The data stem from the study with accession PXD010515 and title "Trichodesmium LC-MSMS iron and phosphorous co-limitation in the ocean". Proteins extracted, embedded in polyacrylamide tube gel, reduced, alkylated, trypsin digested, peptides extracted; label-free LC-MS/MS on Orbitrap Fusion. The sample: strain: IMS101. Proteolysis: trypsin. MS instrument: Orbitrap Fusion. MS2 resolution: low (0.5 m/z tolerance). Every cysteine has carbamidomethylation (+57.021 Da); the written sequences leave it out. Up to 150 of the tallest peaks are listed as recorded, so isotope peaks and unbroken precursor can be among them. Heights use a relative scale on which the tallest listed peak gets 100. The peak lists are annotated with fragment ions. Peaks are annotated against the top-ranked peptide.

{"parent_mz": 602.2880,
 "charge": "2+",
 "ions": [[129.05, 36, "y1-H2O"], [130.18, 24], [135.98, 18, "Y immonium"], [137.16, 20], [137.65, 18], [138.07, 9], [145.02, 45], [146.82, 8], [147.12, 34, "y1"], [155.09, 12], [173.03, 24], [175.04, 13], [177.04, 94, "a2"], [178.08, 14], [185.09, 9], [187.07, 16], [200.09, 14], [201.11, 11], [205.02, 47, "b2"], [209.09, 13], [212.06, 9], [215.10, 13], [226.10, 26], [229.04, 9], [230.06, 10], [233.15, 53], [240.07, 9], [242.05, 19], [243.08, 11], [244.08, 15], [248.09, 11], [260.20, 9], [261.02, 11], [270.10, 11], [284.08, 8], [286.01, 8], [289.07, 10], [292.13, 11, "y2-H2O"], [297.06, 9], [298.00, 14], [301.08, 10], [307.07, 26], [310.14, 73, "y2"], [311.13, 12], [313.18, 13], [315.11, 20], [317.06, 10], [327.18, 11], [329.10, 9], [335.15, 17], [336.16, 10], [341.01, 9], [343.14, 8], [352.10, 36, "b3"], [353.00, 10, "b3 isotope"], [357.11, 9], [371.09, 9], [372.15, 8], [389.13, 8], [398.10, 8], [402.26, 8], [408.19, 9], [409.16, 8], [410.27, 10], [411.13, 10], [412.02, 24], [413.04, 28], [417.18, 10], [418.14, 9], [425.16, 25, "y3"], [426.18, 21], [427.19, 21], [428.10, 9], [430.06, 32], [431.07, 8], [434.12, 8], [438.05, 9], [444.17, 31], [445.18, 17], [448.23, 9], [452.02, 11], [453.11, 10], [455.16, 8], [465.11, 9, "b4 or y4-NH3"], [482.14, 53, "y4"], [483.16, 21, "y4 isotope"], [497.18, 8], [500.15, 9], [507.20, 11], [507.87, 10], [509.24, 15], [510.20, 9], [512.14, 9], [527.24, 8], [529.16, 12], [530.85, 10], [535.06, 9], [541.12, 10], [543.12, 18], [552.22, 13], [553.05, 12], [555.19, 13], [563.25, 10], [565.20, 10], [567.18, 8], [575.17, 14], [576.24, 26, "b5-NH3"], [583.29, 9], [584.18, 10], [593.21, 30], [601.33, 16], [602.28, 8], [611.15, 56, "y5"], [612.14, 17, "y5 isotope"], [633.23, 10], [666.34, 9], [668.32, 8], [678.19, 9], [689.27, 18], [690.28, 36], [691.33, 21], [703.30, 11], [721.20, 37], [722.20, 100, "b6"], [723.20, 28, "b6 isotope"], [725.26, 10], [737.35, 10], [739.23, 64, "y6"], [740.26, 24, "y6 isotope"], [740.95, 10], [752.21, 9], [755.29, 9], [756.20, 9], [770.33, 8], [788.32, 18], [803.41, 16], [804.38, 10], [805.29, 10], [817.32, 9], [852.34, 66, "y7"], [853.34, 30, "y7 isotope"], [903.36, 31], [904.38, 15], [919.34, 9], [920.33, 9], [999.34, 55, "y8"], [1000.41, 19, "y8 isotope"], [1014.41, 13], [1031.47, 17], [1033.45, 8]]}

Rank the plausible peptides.
GFFIQEGDYK
Est. probability: 99%

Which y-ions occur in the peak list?
y1, y2, y3, y4, y5, y6, y7 and y8.

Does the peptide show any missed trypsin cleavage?
No, none.

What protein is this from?
Uncharacterized protein (Tery_3949, Q10XP7), residues 21 to 30.

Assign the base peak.
Peak m/z 722.20 -> b6: the first 6 residues (GFFIQE), charge 1+.